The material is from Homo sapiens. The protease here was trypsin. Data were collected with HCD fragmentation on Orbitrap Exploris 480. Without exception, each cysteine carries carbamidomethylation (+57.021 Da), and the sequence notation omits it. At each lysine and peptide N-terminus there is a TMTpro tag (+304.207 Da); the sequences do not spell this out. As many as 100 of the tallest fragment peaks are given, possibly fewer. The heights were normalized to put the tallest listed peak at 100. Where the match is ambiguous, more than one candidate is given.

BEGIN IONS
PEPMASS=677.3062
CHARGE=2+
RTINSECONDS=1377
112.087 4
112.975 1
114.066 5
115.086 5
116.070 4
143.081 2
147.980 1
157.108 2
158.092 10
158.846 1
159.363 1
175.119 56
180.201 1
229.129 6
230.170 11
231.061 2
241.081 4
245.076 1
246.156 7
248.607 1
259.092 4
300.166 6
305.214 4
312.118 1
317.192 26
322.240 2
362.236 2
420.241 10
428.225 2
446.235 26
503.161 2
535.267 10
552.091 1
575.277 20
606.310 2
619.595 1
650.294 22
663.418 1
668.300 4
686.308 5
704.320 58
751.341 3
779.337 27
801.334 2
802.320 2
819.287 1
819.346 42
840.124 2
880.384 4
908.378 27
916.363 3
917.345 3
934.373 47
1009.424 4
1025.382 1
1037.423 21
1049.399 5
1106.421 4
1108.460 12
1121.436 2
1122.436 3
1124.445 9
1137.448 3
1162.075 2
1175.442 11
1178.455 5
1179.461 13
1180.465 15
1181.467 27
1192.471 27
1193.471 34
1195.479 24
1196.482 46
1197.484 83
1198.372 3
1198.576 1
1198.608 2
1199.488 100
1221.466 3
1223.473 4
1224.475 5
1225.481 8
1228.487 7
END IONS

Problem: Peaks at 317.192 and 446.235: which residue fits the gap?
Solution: Gap of 129.043 observed, consistent with residue mass 129.043 for glutamate (E).

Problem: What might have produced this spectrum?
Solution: DDDEEEAAR
Chance of being right: 99%

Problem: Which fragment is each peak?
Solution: 175.119: y1 +R, 246.156: y2 +A, 317.192: y3 +A, 446.235: y4 +E, 575.277: y5 +E, 704.320: y6 +E, 819.346: y7 +D, 934.373: y8 +D, 420.241: b1 +D, 535.267: b2 +D, 650.294: b3 +D, 779.337: b4 +E, 908.378: b5 +E, 1037.423: b6 +E, 1108.460: b7 +A, 157.108: y1-H2O, 158.092: y1-NH3, 229.129: y2-NH3, 300.166: y3-NH3, 428.225: y4-H2O, 686.308: y6-H2O, 801.334: y7-H2O, 802.320: y7-NH3, 916.363: y8-H2O, 917.345: y8-NH3, 751.341: a4, 880.384: a5, 1009.424: a6, 668.300: prec-H2O^2, 115.086: internal AA-CO, 143.081: internal AA, 231.061: internal DD, 241.081: internal EE-H2O, 245.076: internal DE, 259.092: internal EE, 503.161: internal DEEE, 112.087: imm(R-NH3), 305.214: tag ion

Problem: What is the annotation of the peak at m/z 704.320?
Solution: The identity of the m/z 704.320 peak is y6: the last 6 residues (EEEAAR), charge 1+.